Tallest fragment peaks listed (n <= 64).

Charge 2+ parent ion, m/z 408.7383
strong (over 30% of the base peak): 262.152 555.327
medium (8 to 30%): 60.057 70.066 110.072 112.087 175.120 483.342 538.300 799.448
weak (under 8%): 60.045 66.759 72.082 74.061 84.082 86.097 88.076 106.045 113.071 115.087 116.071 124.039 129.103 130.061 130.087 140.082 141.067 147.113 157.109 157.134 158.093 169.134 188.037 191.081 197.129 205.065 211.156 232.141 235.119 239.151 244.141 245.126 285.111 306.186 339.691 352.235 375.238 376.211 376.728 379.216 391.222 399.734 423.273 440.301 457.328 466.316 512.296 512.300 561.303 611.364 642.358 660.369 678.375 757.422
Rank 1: RVLADSR
Certainty: 0.99
Precursor mass error: +0.9 ppm | Matched intensity: 63% | Bonds covered: 5 of 6 | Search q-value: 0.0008 | From protein: Linear gramicidin synthase subunit B (lgrB1, A0ABY3YSQ8) | Protein positions: 104-110 | Protein's organism: Streptomyces rimosus | Precursor neutral mass: 815.462 Da | Stretches of unproven order: L3-A4
Labelled peaks: 262.15 y2; 555.33 b5; 175.12 y1; 112.09 immonium R-NH3; 538.30 b5-NH3; 158.09 y1-NH3; 72.08 immonium V; 86.10 immonium L/I; 157.11 y1-H2O; 660.37 y6; 245.13 y2-NH3; 561.30 y5; 440.30 b4; 399.73 p-H2O^2; 642.36 b6; 60.05 immonium S; 239.15 b2-NH3; 423.27 b4-NH3; 244.14 y2-H2O; 352.24 b3-NH3

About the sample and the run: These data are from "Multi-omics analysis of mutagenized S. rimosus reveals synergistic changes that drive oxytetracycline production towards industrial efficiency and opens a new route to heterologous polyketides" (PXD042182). The origin of the sample is Streptomyces rimosus subsp. rimosus. Sample conditions: material: cells. Protease used: trypsin. Instrument used: Q Exactive HF. Where isotope peaks gave a fragment's charge, it was converted to its singly charged m/z.